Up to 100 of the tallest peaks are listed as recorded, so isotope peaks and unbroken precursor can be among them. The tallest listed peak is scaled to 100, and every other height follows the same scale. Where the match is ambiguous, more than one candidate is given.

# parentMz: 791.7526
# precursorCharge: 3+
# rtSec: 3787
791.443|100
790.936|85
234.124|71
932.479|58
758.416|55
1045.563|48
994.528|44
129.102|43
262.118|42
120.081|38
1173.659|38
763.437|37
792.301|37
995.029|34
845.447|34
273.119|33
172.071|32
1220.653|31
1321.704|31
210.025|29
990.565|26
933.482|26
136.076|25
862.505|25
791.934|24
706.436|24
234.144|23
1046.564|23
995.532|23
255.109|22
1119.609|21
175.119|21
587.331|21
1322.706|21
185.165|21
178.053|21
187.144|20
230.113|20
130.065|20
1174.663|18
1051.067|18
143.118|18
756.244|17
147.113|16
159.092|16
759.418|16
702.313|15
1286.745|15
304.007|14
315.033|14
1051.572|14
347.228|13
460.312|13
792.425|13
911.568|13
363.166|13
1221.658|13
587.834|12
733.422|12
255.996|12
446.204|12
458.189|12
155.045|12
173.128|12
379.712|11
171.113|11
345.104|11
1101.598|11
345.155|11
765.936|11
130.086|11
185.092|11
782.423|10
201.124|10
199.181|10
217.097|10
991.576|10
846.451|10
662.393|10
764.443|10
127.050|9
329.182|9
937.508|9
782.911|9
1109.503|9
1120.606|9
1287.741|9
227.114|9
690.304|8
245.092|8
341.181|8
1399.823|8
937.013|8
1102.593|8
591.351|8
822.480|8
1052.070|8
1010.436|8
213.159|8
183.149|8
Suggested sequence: GNTLDNDIMLIKLSSPATLNSR
Est. probability: 99%
Molecular formula: C100H173N29O35S
Calculated mass: 2372.2370 Da
Mass error: -0.4 ppm
Intensity explained: 36%
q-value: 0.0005
Protein match: Trypsin (P00761)
Protein positions: 86-107
Taxon: Sus scrofa
Observed mass: 2372.236 Da
Cleavage: one end was not made by the enzyme
Fragment matches: 175.119: y1 +R | 758.416: y7 | 379.712: y7++ | 845.447: y8 +S | 932.479: y9 +S | 1045.563: y10 +L | 1173.659: y11 +K | 587.331: y11++ | 1286.745: y12 +I | 1399.823: y13 +L | 765.936: y14++ +M | 822.480: y15++ +I | 937.013: y17++ +ND | 994.528: y18++ +D | 1051.067: y19++ +L | 1101.598: y20++ +T | 172.071: b2 +GN | 273.119: b3 +T | 155.045: b2-NH3 | 255.109: b3-H2O | 329.182: NTL internal | 345.104: DND internal | 458.189: LDND internal | 587.834: y11++ 13C | 759.418: y7 13C | 846.451: y8 13C | 933.482: y9 13C | 937.508: y17++ 13C | 995.029: y18++ 13C | 995.532: y18++ 13C2 | 1046.564: y10 13C | 1051.572: y19++ 13C | 1052.070: y19++ 13C2 | 1174.663: y11 13C | 1287.741: y12 13C

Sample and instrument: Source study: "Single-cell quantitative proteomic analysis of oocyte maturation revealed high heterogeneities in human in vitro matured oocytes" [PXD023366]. Derived from Homo sapiens. Sample conditions: material: oocyte (single cell); time: germinal vesicle stage; treatment: none (immature). Protease: trypsin. Fragmentation: HCD; instrument: Q Exactive HF.